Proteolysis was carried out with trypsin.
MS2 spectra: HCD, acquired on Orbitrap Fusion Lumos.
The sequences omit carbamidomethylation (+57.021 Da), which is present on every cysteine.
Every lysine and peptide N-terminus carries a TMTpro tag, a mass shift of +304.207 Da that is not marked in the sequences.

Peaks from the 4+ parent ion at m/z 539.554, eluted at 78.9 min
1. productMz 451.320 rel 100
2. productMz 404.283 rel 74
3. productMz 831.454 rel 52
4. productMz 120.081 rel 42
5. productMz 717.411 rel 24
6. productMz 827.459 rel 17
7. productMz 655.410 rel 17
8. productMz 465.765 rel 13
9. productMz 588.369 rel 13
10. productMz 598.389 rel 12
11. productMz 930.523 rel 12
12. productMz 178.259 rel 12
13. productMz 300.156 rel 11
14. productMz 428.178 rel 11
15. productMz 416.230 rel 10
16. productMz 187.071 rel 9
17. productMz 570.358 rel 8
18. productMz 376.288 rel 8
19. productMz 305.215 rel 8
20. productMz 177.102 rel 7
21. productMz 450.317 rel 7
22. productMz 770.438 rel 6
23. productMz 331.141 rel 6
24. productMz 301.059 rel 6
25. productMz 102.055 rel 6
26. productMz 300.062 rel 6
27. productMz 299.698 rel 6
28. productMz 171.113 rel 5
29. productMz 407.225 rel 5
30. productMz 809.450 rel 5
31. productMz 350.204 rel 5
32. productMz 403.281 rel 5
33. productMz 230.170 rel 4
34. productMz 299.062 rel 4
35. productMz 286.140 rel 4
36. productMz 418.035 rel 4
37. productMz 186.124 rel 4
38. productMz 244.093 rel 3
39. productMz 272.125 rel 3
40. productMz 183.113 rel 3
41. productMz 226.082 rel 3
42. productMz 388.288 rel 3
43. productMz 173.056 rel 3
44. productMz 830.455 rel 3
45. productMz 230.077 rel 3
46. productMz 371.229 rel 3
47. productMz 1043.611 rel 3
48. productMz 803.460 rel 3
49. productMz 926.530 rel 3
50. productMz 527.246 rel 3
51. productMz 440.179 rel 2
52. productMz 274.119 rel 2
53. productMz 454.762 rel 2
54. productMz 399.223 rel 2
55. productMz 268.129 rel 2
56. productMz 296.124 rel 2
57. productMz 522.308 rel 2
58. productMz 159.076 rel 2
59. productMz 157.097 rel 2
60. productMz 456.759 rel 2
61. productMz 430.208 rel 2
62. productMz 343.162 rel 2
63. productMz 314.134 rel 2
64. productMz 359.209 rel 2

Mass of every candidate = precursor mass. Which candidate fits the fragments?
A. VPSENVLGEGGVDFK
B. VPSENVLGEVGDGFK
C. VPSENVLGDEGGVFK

Result: B, VPSENVLGEVGDGFK.

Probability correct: 99%
Assigned peaks:
y1 451.320
y2 598.389
y2++ 299.698
y3 655.410
y4 770.438
y5 827.459
y6 926.530
b1 404.283
b3 588.369
b4 717.411
b5 831.454
b6 930.523
b7 1043.611
y5-H2O 809.450
y6-H2O++ 454.762
b3-H2O 570.358
a1 376.288
a5 803.460
internal-VG 157.097
internal-GE-CO 159.076
internal-LG 171.113
internal-GD 173.056
internal-GE 187.071
internal-EN-H2O 226.082
internal-GDG 230.077
internal-EN 244.093
internal-GEV-H2O 268.129
internal-VGD 272.125
internal-GEV 286.140
internal-PSE-H2O 296.124
internal-LGE 300.156
internal-PSE 314.134
internal-ENV 343.162
internal-VLGE 399.223
internal-PSEN 428.178
internal-PSENV 527.246
Imm-E 102.055
Imm-F 120.081
cleaved tag 305.215